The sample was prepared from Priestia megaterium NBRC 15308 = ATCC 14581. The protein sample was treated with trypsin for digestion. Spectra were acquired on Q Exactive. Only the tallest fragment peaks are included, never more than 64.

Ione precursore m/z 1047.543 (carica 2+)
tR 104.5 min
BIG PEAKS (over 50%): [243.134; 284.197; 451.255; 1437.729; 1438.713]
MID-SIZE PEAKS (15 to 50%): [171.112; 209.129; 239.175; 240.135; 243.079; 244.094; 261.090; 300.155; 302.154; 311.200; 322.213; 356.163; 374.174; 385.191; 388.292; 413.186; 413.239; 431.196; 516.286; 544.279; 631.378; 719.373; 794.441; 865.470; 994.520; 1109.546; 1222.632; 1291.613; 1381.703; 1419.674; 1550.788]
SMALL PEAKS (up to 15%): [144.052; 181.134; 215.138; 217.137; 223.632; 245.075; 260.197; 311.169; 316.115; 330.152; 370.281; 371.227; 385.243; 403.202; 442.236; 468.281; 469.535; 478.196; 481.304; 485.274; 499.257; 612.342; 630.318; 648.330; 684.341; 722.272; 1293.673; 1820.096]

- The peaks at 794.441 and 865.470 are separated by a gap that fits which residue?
  gap=71.029; residue=alanine (A); residue mass=71.037

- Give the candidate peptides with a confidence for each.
  GLIEMIGSAIDEAYNEKLK
Confidence in the match: 0.99

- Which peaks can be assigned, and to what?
  171.112 [b2], 260.197 [y2], 284.197 [b3], 300.155 [AID internal], 302.154 [MIG internal], 316.115 [DEA internal], 356.163 [IEM-H2O internal], 370.281 [y3-H2O], 371.227 [EKL internal], 374.174 [IEM internal], 385.243 [a4], 388.292 [y3], 413.239 [b4], 431.196 [EMIG internal], 478.196 [EAYN internal], 485.274 [NEKL internal], 516.286 [a5], 544.279 [b5], 631.378 [y5], 794.441 [y6], 865.470 [y7], 994.520 [y8], 1109.546 [y9], 1222.632 [y10], 1293.673 [y11], 1437.729 [y13]

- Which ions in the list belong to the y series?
  y2, y3, y5, y6, y7, y8, y9, y10, y11 and y13.

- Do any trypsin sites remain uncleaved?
  1, namely after K17.